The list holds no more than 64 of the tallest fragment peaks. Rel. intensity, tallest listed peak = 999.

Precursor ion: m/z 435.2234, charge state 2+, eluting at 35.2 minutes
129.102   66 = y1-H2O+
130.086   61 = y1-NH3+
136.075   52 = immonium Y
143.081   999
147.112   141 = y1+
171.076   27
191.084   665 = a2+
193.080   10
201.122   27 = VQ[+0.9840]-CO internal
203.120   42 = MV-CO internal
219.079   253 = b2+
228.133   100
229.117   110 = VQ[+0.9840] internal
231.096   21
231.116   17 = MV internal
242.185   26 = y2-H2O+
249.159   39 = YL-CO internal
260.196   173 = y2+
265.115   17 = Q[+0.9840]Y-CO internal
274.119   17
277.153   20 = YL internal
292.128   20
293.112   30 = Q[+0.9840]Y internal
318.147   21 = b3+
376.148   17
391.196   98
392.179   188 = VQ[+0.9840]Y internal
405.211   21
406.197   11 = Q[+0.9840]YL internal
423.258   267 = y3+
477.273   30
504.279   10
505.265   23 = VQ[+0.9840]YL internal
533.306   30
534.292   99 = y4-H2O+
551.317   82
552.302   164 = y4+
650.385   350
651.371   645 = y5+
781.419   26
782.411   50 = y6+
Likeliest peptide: SMVQ[+0.9840]YLK (confidence 99%)
PTMs: deamidation on Q4; Molecular formula: C39H64N8O12S; Calculated mass: 868.4364 Da; Precursor mass error: -4.8 ppm; Backbone bonds with an ion: 6 of 6; Source protein: Isoamyl acetate-hydrolyzing esterase 1 homolog (IAH1, Q2TAA2); Position in protein: 113-119; Taxon: Homo sapiens; Order not shown by the fragments: none

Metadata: Sampled organism(s): Homo sapiens. Proteins were digested with trypsin. Acquired with HCD fragmentation.